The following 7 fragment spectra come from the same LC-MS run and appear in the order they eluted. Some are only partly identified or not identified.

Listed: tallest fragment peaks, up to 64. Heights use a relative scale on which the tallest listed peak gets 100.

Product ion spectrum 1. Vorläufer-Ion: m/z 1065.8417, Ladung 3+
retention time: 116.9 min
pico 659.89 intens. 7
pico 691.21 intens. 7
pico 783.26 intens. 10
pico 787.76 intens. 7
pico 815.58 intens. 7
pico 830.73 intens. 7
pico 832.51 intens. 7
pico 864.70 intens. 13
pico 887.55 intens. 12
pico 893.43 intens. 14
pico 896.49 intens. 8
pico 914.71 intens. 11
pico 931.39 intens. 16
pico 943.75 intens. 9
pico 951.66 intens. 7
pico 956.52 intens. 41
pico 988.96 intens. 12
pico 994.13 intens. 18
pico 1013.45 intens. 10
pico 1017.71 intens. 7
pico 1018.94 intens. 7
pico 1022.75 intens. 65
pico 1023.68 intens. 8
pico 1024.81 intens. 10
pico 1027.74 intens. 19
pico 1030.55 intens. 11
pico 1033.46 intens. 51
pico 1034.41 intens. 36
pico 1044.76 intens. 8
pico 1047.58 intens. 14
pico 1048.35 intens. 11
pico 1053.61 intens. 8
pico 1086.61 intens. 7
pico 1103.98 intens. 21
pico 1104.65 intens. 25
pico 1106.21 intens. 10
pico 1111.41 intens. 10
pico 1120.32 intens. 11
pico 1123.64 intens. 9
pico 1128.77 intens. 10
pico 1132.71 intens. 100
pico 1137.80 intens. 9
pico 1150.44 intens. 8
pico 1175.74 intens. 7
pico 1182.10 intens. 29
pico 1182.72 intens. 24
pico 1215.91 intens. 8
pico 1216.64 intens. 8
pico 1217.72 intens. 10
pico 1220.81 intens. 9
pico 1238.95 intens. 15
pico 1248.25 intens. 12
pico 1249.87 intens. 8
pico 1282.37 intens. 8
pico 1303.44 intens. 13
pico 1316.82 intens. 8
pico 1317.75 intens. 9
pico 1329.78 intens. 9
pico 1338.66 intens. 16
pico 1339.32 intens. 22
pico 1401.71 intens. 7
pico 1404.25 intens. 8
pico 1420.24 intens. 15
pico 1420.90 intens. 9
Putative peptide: unassigned
Measured neutral mass: 3194.503 Da

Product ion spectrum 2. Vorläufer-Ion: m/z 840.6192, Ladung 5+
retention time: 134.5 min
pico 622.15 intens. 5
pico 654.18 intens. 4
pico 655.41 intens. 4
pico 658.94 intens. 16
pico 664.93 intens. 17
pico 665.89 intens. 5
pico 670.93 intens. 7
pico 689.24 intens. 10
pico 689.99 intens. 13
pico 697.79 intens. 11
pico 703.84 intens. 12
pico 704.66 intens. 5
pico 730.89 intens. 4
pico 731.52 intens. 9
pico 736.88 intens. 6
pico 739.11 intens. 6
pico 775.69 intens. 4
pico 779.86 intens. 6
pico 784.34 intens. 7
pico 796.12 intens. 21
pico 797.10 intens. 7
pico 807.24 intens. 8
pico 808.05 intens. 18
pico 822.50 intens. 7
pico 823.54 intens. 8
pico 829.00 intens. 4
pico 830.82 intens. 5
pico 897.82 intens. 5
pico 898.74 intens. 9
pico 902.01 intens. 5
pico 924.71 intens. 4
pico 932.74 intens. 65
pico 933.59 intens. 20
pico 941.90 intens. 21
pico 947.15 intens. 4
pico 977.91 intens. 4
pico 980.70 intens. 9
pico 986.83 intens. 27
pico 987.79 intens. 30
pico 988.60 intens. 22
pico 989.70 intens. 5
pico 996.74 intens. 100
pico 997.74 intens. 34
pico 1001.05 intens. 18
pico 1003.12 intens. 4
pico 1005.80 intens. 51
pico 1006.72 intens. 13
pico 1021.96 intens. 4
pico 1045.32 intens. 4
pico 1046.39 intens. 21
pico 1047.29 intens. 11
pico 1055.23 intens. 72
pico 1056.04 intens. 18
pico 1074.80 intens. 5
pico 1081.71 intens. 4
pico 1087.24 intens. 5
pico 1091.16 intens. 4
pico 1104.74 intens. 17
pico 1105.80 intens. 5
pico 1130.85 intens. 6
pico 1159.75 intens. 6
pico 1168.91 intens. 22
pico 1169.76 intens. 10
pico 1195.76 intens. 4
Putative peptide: VTNSITHNISQNEDKISQVVQWSNVAM(+15.99)EIADKWQNR 0.85
Modifications: oxidation on M27
Explained intensity: 42%
Measured neutral mass: 4198.060 Da
Assignments:
pico 622.15 intens. 5 "unassigned"
pico 654.18 intens. 4 "unassigned"
pico 655.41 intens. 4 "unassigned"
pico 658.94 intens. 16 "unassigned"
pico 664.93 intens. 17 "unassigned"
pico 665.89 intens. 5 "unassigned"
pico 670.93 intens. 7 "unassigned"
pico 689.24 intens. 10 "unassigned"
pico 689.99 intens. 13 "unassigned"
pico 697.79 intens. 11 "unassigned"
pico 703.84 intens. 12 "b19^3+"
pico 704.66 intens. 5 "unassigned"
pico 730.89 intens. 4 "unassigned"
pico 731.52 intens. 9 "y5"
pico 736.88 intens. 6 "unassigned"
pico 739.11 intens. 6 "unassigned"
pico 775.69 intens. 4 "unassigned"
pico 779.86 intens. 6 "unassigned"
pico 784.34 intens. 7 "unassigned"
pico 796.12 intens. 21 "y13^2+"
pico 797.10 intens. 7 "unassigned"
pico 807.24 intens. 8 "unassigned"
pico 808.05 intens. 18 "unassigned"
pico 822.50 intens. 7 "unassigned"
pico 823.54 intens. 8 "unassigned"
pico 829.00 intens. 4 "unassigned"
pico 830.82 intens. 5 "unassigned"
pico 897.82 intens. 5 "unassigned"
pico 898.74 intens. 9 "unassigned"
pico 902.01 intens. 5 "unassigned"
pico 924.71 intens. 4 "unassigned"
pico 932.74 intens. 65 "y15^2+"
pico 933.59 intens. 20 "unassigned"
pico 941.90 intens. 21 "unassigned"
pico 947.15 intens. 4 "unassigned"
pico 977.91 intens. 4 "unassigned"
pico 980.70 intens. 9 "b9"
pico 986.83 intens. 27 "unassigned"
pico 987.79 intens. 30 "unassigned"
pico 988.60 intens. 22 "unassigned"
pico 989.70 intens. 5 "unassigned"
pico 996.74 intens. 100 "y16^2+ or b18-H2O^2+"
pico 997.74 intens. 34 "unassigned"
pico 1001.05 intens. 18 "unassigned"
pico 1003.12 intens. 4 "unassigned"
pico 1005.80 intens. 51 "b18^2+"
pico 1006.72 intens. 13 "unassigned"
pico 1021.96 intens. 4 "unassigned"
pico 1045.32 intens. 4 "unassigned"
pico 1046.39 intens. 21 "unassigned"
pico 1047.29 intens. 11 "unassigned"
pico 1055.23 intens. 72 "b19^2+"
pico 1056.04 intens. 18 "unassigned"
pico 1074.80 intens. 5 "unassigned"
pico 1081.71 intens. 4 "unassigned"
pico 1087.24 intens. 5 "unassigned"
pico 1091.16 intens. 4 "unassigned"
pico 1104.74 intens. 17 "b20^2+"
pico 1105.80 intens. 5 "unassigned"
pico 1130.85 intens. 6 "unassigned"
pico 1159.75 intens. 6 "unassigned"
pico 1168.91 intens. 22 "b21^2+"
pico 1169.76 intens. 10 "unassigned"
pico 1195.76 intens. 4 "unassigned"

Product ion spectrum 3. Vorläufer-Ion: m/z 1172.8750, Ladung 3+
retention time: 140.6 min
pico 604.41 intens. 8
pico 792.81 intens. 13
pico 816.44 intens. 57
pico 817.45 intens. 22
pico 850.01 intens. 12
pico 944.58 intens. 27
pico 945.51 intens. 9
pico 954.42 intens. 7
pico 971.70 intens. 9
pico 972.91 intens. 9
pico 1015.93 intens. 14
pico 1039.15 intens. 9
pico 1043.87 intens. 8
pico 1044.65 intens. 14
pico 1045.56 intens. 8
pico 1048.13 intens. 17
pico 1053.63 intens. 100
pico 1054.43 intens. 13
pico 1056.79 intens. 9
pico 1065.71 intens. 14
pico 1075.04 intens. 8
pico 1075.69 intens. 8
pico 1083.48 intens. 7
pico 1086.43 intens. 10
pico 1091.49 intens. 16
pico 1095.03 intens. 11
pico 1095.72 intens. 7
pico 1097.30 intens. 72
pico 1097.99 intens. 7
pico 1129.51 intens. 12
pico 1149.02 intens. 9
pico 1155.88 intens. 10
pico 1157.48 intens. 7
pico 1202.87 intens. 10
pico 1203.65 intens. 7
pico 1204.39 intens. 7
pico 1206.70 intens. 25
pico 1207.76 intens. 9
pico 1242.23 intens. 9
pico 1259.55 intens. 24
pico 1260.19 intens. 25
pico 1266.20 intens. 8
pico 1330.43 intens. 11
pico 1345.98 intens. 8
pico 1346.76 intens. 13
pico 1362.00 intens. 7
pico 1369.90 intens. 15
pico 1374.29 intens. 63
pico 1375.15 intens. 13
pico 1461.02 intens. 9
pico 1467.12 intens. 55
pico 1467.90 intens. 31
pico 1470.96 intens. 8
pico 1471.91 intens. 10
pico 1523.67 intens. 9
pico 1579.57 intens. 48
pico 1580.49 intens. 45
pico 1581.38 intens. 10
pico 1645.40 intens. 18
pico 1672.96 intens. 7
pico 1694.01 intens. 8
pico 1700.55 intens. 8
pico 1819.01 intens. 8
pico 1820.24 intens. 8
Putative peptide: MPMPQWGGDLSELNFDDITYYVKPSEQAER 0.90
Modifications: none
Explained intensity: 52%
Measured neutral mass: 3515.603 Da
Assignments:
pico 604.41 intens. 8 "unassigned"
pico 792.81 intens. 13 "y13^2+"
pico 816.44 intens. 57 "y7"
pico 817.45 intens. 22 "y7 M+1"
pico 850.01 intens. 12 "y14^2+"
pico 944.58 intens. 27 "y8"
pico 945.51 intens. 9 "y8 M+1"
pico 954.42 intens. 7 "unassigned"
pico 971.70 intens. 9 "unassigned"
pico 972.91 intens. 9 "unassigned"
pico 1015.93 intens. 14 "unassigned"
pico 1039.15 intens. 9 "unassigned"
pico 1043.87 intens. 8 "y9"
pico 1044.65 intens. 14 "unassigned"
pico 1045.56 intens. 8 "unassigned"
pico 1048.13 intens. 17 "unassigned"
pico 1053.63 intens. 100 "y27^3+"
pico 1054.43 intens. 13 "unassigned"
pico 1056.79 intens. 9 "unassigned"
pico 1065.71 intens. 14 "b19-H2O^2+"
pico 1075.04 intens. 8 "unassigned"
pico 1075.69 intens. 8 "unassigned"
pico 1083.48 intens. 7 "unassigned"
pico 1086.43 intens. 10 "unassigned"
pico 1091.49 intens. 16 "unassigned"
pico 1095.03 intens. 11 "y18^2+"
pico 1095.72 intens. 7 "b10-H2O"
pico 1097.30 intens. 72 "y28^3+"
pico 1097.99 intens. 7 "unassigned"
pico 1129.51 intens. 12 "y29^3+"
pico 1149.02 intens. 9 "unassigned"
pico 1155.88 intens. 10 "unassigned"
pico 1157.48 intens. 7 "unassigned"
pico 1202.87 intens. 10 "y20^2+"
pico 1203.65 intens. 7 "unassigned"
pico 1204.39 intens. 7 "unassigned"
pico 1206.70 intens. 25 "y10"
pico 1207.76 intens. 9 "y10 M+1"
pico 1242.23 intens. 9 "unassigned"
pico 1259.55 intens. 24 "y21^2+"
pico 1260.19 intens. 25 "unassigned"
pico 1266.20 intens. 8 "unassigned"
pico 1330.43 intens. 11 "unassigned"
pico 1345.98 intens. 8 "unassigned"
pico 1346.76 intens. 13 "unassigned"
pico 1362.00 intens. 7 "unassigned"
pico 1369.90 intens. 15 "y11"
pico 1374.29 intens. 63 "unassigned"
pico 1375.15 intens. 13 "unassigned"
pico 1461.02 intens. 9 "unassigned"
pico 1467.12 intens. 55 "y25^2+"
pico 1467.90 intens. 31 "unassigned"
pico 1470.96 intens. 8 "y12"
pico 1471.91 intens. 10 "unassigned"
pico 1523.67 intens. 9 "unassigned"
pico 1579.57 intens. 48 "y27^2+"
pico 1580.49 intens. 45 "unassigned"
pico 1581.38 intens. 10 "unassigned"
pico 1645.40 intens. 18 "unassigned"
pico 1672.96 intens. 7 "unassigned"
pico 1694.01 intens. 8 "unassigned"
pico 1700.55 intens. 8 "unassigned"
pico 1819.01 intens. 8 "b16"
pico 1820.24 intens. 8 "unassigned"

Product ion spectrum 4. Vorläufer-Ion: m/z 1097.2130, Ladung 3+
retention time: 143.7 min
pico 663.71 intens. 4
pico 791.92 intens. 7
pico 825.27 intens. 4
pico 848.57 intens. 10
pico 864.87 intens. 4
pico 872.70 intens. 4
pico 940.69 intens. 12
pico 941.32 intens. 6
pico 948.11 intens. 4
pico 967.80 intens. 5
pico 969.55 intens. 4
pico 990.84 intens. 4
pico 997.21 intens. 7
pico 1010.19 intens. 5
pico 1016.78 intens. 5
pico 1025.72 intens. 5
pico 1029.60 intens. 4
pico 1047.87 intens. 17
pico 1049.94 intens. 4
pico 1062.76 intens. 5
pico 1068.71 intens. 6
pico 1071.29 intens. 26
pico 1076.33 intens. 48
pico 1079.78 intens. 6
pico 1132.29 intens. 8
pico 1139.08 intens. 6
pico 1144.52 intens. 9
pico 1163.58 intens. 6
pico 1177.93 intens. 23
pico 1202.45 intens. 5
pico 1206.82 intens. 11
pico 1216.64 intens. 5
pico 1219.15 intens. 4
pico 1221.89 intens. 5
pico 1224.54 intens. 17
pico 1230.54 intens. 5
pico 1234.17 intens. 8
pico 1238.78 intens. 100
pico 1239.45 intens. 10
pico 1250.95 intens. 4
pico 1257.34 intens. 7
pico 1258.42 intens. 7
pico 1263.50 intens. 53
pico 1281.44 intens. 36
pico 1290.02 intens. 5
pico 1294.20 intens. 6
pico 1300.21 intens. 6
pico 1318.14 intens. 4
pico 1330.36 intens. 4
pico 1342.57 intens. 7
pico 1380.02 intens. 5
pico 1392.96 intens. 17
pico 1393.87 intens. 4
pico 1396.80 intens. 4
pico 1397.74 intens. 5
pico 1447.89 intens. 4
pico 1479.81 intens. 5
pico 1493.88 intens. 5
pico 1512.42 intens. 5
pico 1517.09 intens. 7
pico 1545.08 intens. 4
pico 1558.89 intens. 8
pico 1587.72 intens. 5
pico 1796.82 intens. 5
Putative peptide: IIDELNNQQADAAWITTPLNVYYFTGYR 0.90
Modifications: none
Explained intensity: 20%
Measured neutral mass: 3288.617 Da
Assignments:
pico 663.71 intens. 4 "unassigned"
pico 791.92 intens. 7 "b14^2+"
pico 825.27 intens. 4 "unassigned"
pico 848.57 intens. 10 "b15^2+"
pico 864.87 intens. 4 "unassigned"
pico 872.70 intens. 4 "unassigned"
pico 940.69 intens. 12 "b17-H2O^2+ or b8"
pico 941.32 intens. 6 "unassigned"
pico 948.11 intens. 4 "unassigned"
pico 967.80 intens. 5 "unassigned"
pico 969.55 intens. 4 "y7"
pico 990.84 intens. 4 "unassigned"
pico 997.21 intens. 7 "unassigned"
pico 1010.19 intens. 5 "unassigned"
pico 1016.78 intens. 5 "unassigned"
pico 1025.72 intens. 5 "unassigned"
pico 1029.60 intens. 4 "unassigned"
pico 1047.87 intens. 17 "unassigned"
pico 1049.94 intens. 4 "unassigned"
pico 1062.76 intens. 5 "unassigned"
pico 1068.71 intens. 6 "unassigned"
pico 1071.29 intens. 26 "unassigned"
pico 1076.33 intens. 48 "y18^2+"
pico 1079.78 intens. 6 "unassigned"
pico 1132.29 intens. 8 "unassigned"
pico 1139.08 intens. 6 "unassigned"
pico 1144.52 intens. 9 "unassigned"
pico 1163.58 intens. 6 "unassigned"
pico 1177.93 intens. 23 "unassigned"
pico 1202.45 intens. 5 "unassigned"
pico 1206.82 intens. 11 "unassigned"
pico 1216.64 intens. 5 "unassigned"
pico 1219.15 intens. 4 "unassigned"
pico 1221.89 intens. 5 "unassigned"
pico 1224.54 intens. 17 "unassigned"
pico 1230.54 intens. 5 "unassigned"
pico 1234.17 intens. 8 "unassigned"
pico 1238.78 intens. 100 "unassigned"
pico 1239.45 intens. 10 "y21^2+"
pico 1250.95 intens. 4 "unassigned"
pico 1257.34 intens. 7 "unassigned"
pico 1258.42 intens. 7 "unassigned"
pico 1263.50 intens. 53 "unassigned"
pico 1281.44 intens. 36 "unassigned"
pico 1290.02 intens. 5 "unassigned"
pico 1294.20 intens. 6 "unassigned"
pico 1300.21 intens. 6 "unassigned"
pico 1318.14 intens. 4 "unassigned"
pico 1330.36 intens. 4 "unassigned"
pico 1342.57 intens. 7 "unassigned"
pico 1380.02 intens. 5 "unassigned"
pico 1392.96 intens. 17 "y11"
pico 1393.87 intens. 4 "y11 M+1"
pico 1396.80 intens. 4 "b13"
pico 1397.74 intens. 5 "b24^2+"
pico 1447.89 intens. 4 "unassigned"
pico 1479.81 intens. 5 "unassigned"
pico 1493.88 intens. 5 "y12"
pico 1512.42 intens. 5 "unassigned"
pico 1517.09 intens. 7 "unassigned"
pico 1545.08 intens. 4 "unassigned"
pico 1558.89 intens. 8 "unassigned"
pico 1587.72 intens. 5 "unassigned"
pico 1796.82 intens. 5 "b16"

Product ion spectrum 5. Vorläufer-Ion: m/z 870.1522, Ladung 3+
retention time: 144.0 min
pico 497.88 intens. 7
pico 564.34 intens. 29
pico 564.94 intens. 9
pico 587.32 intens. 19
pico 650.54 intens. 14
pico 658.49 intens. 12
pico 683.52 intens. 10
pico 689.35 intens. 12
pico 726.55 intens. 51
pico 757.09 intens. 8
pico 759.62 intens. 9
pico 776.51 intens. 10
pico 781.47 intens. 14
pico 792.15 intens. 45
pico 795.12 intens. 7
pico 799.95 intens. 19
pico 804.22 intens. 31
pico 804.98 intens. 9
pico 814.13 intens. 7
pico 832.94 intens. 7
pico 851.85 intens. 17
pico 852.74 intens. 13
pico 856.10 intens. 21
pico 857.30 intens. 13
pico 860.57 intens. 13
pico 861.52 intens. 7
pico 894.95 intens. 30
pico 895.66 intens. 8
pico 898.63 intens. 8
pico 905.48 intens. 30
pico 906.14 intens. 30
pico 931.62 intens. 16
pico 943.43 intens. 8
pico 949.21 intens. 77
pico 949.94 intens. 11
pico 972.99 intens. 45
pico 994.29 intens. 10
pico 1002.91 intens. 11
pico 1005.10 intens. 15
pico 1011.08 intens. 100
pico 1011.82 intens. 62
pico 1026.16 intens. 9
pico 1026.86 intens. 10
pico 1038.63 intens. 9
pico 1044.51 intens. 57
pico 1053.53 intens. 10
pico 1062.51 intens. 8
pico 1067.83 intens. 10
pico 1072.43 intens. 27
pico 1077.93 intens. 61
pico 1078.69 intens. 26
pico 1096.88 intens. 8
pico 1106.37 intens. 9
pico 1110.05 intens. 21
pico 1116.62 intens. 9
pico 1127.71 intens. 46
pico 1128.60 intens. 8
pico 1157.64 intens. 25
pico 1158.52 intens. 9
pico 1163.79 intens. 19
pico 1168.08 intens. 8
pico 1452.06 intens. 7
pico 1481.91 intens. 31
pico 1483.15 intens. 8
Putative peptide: GIDSLLSIVQMPGGIPVATTAIGAAGAK 0.45; else GLDSLLSIVQMPGGIPVATTAIGAAGAK 0.45
Measured neutral mass: 2607.435 Da
Assignments (top candidate):
pico 497.88 intens. 7 "unassigned"
pico 564.34 intens. 29 "unassigned"
pico 564.94 intens. 9 "unassigned"
pico 587.32 intens. 19 "y7"
pico 650.54 intens. 14 "unassigned"
pico 658.49 intens. 12 "y8"
pico 683.52 intens. 10 "unassigned"
pico 689.35 intens. 12 "unassigned"
pico 726.55 intens. 51 "y17^2+"
pico 757.09 intens. 8 "unassigned"
pico 759.62 intens. 9 "y9"
pico 776.51 intens. 10 "unassigned"
pico 781.47 intens. 14 "unassigned"
pico 792.15 intens. 45 "y18^2+"
pico 795.12 intens. 7 "unassigned"
pico 799.95 intens. 19 "unassigned"
pico 804.22 intens. 31 "unassigned"
pico 804.98 intens. 9 "unassigned"
pico 814.13 intens. 7 "unassigned"
pico 832.94 intens. 7 "unassigned"
pico 851.85 intens. 17 "unassigned"
pico 852.74 intens. 13 "unassigned"
pico 856.10 intens. 21 "y19^2+"
pico 857.30 intens. 13 "unassigned"
pico 860.57 intens. 13 "y10"
pico 861.52 intens. 7 "y10 M+1"
pico 894.95 intens. 30 "unassigned"
pico 895.66 intens. 8 "unassigned"
pico 898.63 intens. 8 "b9"
pico 905.48 intens. 30 "y20^2+"
pico 906.14 intens. 30 "unassigned"
pico 931.62 intens. 16 "y11"
pico 943.43 intens. 8 "unassigned"
pico 949.21 intens. 77 "unassigned"
pico 949.94 intens. 11 "unassigned"
pico 972.99 intens. 45 "unassigned"
pico 994.29 intens. 10 "unassigned"
pico 1002.91 intens. 11 "unassigned"
pico 1005.10 intens. 15 "unassigned"
pico 1011.08 intens. 100 "unassigned"
pico 1011.82 intens. 62 "b21^2+"
pico 1026.16 intens. 9 "unassigned"
pico 1026.86 intens. 10 "unassigned"
pico 1038.63 intens. 9 "unassigned"
pico 1044.51 intens. 57 "unassigned"
pico 1053.53 intens. 10 "unassigned"
pico 1062.51 intens. 8 "y23^2+"
pico 1067.83 intens. 10 "unassigned"
pico 1072.43 intens. 27 "unassigned"
pico 1077.93 intens. 61 "unassigned"
pico 1078.69 intens. 26 "unassigned"
pico 1096.88 intens. 8 "b23^2+"
pico 1106.37 intens. 9 "unassigned"
pico 1110.05 intens. 21 "unassigned"
pico 1116.62 intens. 9 "unassigned"
pico 1127.71 intens. 46 "y13"
pico 1128.60 intens. 8 "y13 M+1"
pico 1157.64 intens. 25 "b11"
pico 1158.52 intens. 9 "b11 M+1"
pico 1163.79 intens. 19 "unassigned"
pico 1168.08 intens. 8 "unassigned"
pico 1452.06 intens. 7 "y17"
pico 1481.91 intens. 31 "b15"
pico 1483.15 intens. 8 "unassigned"

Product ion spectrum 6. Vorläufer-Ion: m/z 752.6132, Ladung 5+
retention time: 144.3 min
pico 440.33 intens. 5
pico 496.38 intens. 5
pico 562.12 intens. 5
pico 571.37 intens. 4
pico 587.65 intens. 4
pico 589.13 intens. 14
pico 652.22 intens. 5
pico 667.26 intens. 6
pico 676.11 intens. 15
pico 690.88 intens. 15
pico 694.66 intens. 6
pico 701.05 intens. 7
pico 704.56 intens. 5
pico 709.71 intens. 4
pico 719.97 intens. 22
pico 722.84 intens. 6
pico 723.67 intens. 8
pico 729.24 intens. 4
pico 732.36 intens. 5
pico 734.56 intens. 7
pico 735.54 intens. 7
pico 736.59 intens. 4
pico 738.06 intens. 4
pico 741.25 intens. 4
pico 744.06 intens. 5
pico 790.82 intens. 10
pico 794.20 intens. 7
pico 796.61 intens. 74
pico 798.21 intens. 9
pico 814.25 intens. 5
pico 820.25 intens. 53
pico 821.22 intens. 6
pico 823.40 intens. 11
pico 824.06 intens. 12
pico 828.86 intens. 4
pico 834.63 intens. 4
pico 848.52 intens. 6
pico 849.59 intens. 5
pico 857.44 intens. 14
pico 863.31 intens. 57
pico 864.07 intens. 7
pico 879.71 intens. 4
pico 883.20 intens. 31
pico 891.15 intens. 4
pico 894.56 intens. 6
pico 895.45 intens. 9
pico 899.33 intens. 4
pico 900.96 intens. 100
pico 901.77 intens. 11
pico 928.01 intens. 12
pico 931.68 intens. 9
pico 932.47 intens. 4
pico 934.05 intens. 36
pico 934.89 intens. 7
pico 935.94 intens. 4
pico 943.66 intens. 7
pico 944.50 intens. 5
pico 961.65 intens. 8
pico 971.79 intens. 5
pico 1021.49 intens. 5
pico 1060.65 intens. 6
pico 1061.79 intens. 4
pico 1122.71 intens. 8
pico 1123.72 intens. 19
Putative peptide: EAQEIYNIVLEAETSAIQAIKPGIPLKDIDHIAR 0.90
Modifications: none
Explained intensity: 40%
Measured neutral mass: 3758.030 Da
Assignments:
pico 440.33 intens. 5 "unassigned"
pico 496.38 intens. 5 "y4"
pico 562.12 intens. 5 "unassigned"
pico 571.37 intens. 4 "b5"
pico 587.65 intens. 4 "unassigned"
pico 589.13 intens. 14 "unassigned"
pico 652.22 intens. 5 "unassigned"
pico 667.26 intens. 6 "unassigned"
pico 676.11 intens. 15 "unassigned"
pico 690.88 intens. 15 "unassigned"
pico 694.66 intens. 6 "unassigned"
pico 701.05 intens. 7 "unassigned"
pico 704.56 intens. 5 "unassigned"
pico 709.71 intens. 4 "unassigned"
pico 719.97 intens. 22 "unassigned"
pico 722.84 intens. 6 "unassigned"
pico 723.67 intens. 8 "unassigned"
pico 729.24 intens. 4 "unassigned"
pico 732.36 intens. 5 "unassigned"
pico 734.56 intens. 7 "unassigned"
pico 735.54 intens. 7 "unassigned"
pico 736.59 intens. 4 "unassigned"
pico 738.06 intens. 4 "unassigned"
pico 741.25 intens. 4 "unassigned"
pico 744.06 intens. 5 "unassigned"
pico 790.82 intens. 10 "unassigned"
pico 794.20 intens. 7 "unassigned"
pico 796.61 intens. 74 "y22^3+"
pico 798.21 intens. 9 "unassigned"
pico 814.25 intens. 5 "unassigned"
pico 820.25 intens. 53 "y23^3+ or a7"
pico 821.22 intens. 6 "unassigned"
pico 823.40 intens. 11 "unassigned"
pico 824.06 intens. 12 "unassigned"
pico 828.86 intens. 4 "unassigned"
pico 834.63 intens. 4 "unassigned"
pico 848.52 intens. 6 "b7"
pico 849.59 intens. 5 "unassigned"
pico 857.44 intens. 14 "unassigned"
pico 863.31 intens. 57 "y24^3+"
pico 864.07 intens. 7 "unassigned"
pico 879.71 intens. 4 "unassigned"
pico 883.20 intens. 31 "unassigned"
pico 891.15 intens. 4 "unassigned"
pico 894.56 intens. 6 "unassigned"
pico 895.45 intens. 9 "unassigned"
pico 899.33 intens. 4 "unassigned"
pico 900.96 intens. 100 "y25^3+"
pico 901.77 intens. 11 "unassigned"
pico 928.01 intens. 12 "unassigned"
pico 931.68 intens. 9 "unassigned"
pico 932.47 intens. 4 "unassigned"
pico 934.05 intens. 36 "unassigned"
pico 934.89 intens. 7 "unassigned"
pico 935.94 intens. 4 "unassigned"
pico 943.66 intens. 7 "unassigned"
pico 944.50 intens. 5 "unassigned"
pico 961.65 intens. 8 "unassigned"
pico 971.79 intens. 5 "unassigned"
pico 1021.49 intens. 5 "unassigned"
pico 1060.65 intens. 6 "b9"
pico 1061.79 intens. 4 "b9 M+1"
pico 1122.71 intens. 8 "unassigned"
pico 1123.72 intens. 19 "unassigned"

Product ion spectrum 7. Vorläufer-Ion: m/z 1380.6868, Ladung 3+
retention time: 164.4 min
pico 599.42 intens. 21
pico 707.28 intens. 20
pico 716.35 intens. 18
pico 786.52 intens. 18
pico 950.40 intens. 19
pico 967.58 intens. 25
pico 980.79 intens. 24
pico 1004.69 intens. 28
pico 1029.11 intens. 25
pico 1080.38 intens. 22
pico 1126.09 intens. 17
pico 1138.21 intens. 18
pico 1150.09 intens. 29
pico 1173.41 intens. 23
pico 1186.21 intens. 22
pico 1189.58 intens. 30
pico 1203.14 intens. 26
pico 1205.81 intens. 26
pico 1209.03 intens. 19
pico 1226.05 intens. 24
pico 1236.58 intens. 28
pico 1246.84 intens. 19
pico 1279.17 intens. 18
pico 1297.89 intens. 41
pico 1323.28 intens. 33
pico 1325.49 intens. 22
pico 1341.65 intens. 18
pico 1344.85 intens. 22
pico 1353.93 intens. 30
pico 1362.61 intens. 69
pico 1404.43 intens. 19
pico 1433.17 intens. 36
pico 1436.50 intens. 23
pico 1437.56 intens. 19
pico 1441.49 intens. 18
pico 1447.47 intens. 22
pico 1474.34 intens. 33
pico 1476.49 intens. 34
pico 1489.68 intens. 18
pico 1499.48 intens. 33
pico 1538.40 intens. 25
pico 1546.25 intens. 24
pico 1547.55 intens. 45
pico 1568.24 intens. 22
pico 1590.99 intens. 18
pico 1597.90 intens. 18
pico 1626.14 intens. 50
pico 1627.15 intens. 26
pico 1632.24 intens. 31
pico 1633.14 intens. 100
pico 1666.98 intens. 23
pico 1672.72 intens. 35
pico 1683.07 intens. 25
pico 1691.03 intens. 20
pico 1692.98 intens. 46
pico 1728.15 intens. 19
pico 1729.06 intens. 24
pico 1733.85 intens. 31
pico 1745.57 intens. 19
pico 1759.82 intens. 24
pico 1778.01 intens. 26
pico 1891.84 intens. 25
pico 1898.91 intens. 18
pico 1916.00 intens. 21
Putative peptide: unknown
Measured neutral mass: 4139.039 Da

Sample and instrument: The sample derives from Staphylococcus aureus subsp. aureus str. Newman. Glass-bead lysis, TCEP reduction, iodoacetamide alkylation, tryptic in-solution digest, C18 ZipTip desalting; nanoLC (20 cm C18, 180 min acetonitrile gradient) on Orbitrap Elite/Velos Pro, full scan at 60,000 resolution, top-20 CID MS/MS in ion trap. enzyme=trypsin. Method used for fragmentation: CID. Fragment masses are of low resolution, good to about 0.5 m/z.